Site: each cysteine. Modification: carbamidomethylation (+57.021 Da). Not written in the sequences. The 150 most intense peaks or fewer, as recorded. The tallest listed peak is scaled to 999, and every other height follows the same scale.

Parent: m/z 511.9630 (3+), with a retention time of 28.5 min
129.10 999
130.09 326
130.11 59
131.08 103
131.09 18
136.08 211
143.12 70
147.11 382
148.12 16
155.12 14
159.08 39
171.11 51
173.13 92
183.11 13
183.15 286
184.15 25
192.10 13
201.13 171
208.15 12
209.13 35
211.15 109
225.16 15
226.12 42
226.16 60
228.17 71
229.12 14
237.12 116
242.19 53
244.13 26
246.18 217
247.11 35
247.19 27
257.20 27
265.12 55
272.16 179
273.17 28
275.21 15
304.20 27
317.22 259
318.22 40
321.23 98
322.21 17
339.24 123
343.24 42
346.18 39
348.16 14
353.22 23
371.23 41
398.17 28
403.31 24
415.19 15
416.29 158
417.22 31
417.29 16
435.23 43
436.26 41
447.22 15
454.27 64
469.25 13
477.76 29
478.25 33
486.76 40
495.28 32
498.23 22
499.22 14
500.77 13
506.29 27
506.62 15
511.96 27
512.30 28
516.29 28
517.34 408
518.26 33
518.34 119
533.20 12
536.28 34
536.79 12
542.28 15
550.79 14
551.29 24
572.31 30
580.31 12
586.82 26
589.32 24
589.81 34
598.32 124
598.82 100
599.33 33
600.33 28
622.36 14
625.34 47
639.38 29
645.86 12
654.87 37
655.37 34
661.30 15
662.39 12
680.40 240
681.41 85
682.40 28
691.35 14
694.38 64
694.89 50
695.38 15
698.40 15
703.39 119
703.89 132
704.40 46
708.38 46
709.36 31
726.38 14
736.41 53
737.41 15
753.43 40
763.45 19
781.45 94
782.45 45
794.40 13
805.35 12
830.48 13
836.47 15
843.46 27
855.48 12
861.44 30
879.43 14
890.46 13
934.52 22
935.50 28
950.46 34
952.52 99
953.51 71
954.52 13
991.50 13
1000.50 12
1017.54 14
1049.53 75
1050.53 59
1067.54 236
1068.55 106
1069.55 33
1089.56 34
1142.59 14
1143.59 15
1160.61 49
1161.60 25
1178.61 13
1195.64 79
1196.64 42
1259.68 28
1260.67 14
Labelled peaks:
  147.11 y1 +K
  246.18 y2 +V
  317.22 y3 +A
  416.29 y4 +V
  517.34 y5 +T
  680.40 y6 +Y
  781.45 y7 +T
  952.52 y9 +GN
  1067.54 y10 +D
  1195.64 y11 +K
  598.32 y11^2
  654.87 y12^2 +L
  703.39 y13^2 +P
  226.16 b2 +KP
  339.24 b3 +L
  639.38 b6 +KDG
  753.43 b7 +N
  1017.54 b9 +TY
  694.38 b13^2
  129.10 y1-H2O
  130.09 y1-NH3
  228.17 y2-H2O
  662.39 y6-H2O
  1049.53 y10-H2O
  1178.61 y11-NH3
  589.32 y11-H2O^2
  589.81 y11-NH3^2
  645.86 y12-H2O^2
  208.15 b2-H2O
  209.13 b2-NH3
  321.23 b3-H2O
  622.36 b6-NH3
  736.41 b7-NH3
  836.47 b8-H2O
  550.79 b10-H2O^2
  551.29 b10-NH3^2
  506.29 p-NH3^3
  511.96 p^3
  143.12 internal VA-CO
  171.11 internal VA
  173.13 internal TV-CO
  183.11 internal TV-H2O
  183.15 internal PL-CO
  201.13 internal TV
  211.15 internal PL
  237.12 internal TY-CO
  242.19 internal LK
  244.13 internal KD
  247.11 internal TY-H2O
  265.12 internal TY
  272.16 internal TVA
  371.23 internal TVAV
  415.19 internal KDGN
  435.23 internal YTVA
  454.27 internal PLKD
  625.34 internal PLKDGN
  136.08 immonium Y
  130.11 y1-H2O 13C
  131.09 y1-NH3 13C
  148.12 y1 13C
  184.15 internal PL-CO 13C
  247.19 y2 13C
  273.17 internal TVA 13C
  318.22 y3 13C
  417.29 y4 13C
  506.62 p-NH3^3 13C
  512.30 p^3 13C
  518.34 y5 13C
  598.82 y11^2 13C
  599.33 y11^2 13C2
  655.37 y12^2 13C
  681.41 y6 13C
  694.89 b13^2 13C
  703.89 y13^2 13C
  704.40 y13^2 13C2
  737.41 b7-NH3 13C
  782.45 y7 13C
  953.51 y9 13C
  954.52 y9 13C2
  1050.53 y10-H2O 13C
  1068.55 y10 13C
  1069.55 y10 13C2
  1196.64 y11 13C
Putative peptide: KPLKDGNTYTVAVK, very strong, 99%
Calculated monoisotopic mass: 1532.8562 Da
Explained intensity: 82%

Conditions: Species of origin: Homo sapiens. Digested with trypsin. Fragmentation was done with HCD.